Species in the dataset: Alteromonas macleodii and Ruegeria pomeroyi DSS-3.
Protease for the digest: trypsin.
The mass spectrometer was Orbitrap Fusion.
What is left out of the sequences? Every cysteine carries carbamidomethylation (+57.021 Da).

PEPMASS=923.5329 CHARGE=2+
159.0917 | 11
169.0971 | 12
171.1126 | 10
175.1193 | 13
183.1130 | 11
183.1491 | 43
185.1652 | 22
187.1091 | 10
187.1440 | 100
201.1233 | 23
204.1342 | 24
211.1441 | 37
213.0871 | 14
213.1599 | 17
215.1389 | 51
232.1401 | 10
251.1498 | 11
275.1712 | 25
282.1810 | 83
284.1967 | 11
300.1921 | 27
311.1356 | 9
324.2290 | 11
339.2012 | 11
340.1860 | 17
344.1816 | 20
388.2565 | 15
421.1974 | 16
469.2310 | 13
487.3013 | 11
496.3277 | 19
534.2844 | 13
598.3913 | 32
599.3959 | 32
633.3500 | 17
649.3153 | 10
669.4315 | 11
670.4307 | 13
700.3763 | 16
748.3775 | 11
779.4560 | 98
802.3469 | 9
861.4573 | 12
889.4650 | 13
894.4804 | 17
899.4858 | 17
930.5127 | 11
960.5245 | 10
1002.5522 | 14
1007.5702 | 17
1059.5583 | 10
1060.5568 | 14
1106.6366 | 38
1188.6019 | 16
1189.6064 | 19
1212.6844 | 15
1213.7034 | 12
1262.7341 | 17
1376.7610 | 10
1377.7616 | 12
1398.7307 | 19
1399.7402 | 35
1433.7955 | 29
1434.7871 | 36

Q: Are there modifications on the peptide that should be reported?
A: Nope.

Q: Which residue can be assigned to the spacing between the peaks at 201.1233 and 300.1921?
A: The match is valine (V): gap 99.0688, residue mass 99.0684.

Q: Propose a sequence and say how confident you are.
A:
- LSVIGNGVVLDPWHLVK (very high, 99%)

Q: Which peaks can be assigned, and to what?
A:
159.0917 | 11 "imm(W)"
169.0971 | 12 "?"
171.1126 | 10 "?"
175.1193 | 13 "?"
183.1130 | 11 "b2-H2O"
183.1491 | 43 "?"
185.1652 | 22 "?"
187.1091 | 10 "?"
187.1440 | 100 "?"
201.1233 | 23 "b2"
204.1342 | 24 "?"
211.1441 | 37 "?"
213.0871 | 14 "?"
213.1599 | 17 "?"
215.1389 | 51 "?"
232.1401 | 10 "?"
251.1498 | 11 "?"
275.1712 | 25 "?"
282.1810 | 83 "b3-H2O"
284.1967 | 11 "?"
300.1921 | 27 "b3"
311.1356 | 9 "?"
324.2290 | 11 "?"
339.2012 | 11 "?"
340.1860 | 17 "?"
344.1816 | 20 "?"
388.2565 | 15 "?"
421.1974 | 16 "int PWH"
469.2310 | 13 "?"
487.3013 | 11 "?"
496.3277 | 19 "y4"
534.2844 | 13 "int PWHL"
598.3913 | 32 "?"
599.3959 | 32 "?"
633.3500 | 17 "int PWHLV"
649.3153 | 10 "?"
669.4315 | 11 "?"
670.4307 | 13 "?"
700.3763 | 16 "?"
748.3775 | 11 "?"
779.4560 | 98 "y6"
802.3469 | 9 "?"
861.4573 | 12 "?"
889.4650 | 13 "?"
894.4804 | 17 "y7"
899.4858 | 17 "?"
930.5127 | 11 "?"
960.5245 | 10 "?"
1002.5522 | 14 "?"
1007.5702 | 17 "y8"
1059.5583 | 10 "?"
1060.5568 | 14 "?"
1106.6366 | 38 "y9"
1188.6019 | 16 "?"
1189.6064 | 19 "?"
1212.6844 | 15 "?"
1213.7034 | 12 "?"
1262.7341 | 17 "y11"
1376.7610 | 10 "y12"
1377.7616 | 12 "y12 isotope"
1398.7307 | 19 "?"
1399.7402 | 35 "?"
1433.7955 | 29 "y13"
1434.7871 | 36 "y13 isotope"

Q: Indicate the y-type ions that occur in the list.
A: y4, y6, y7, y8, y9, y11, y12 and y13.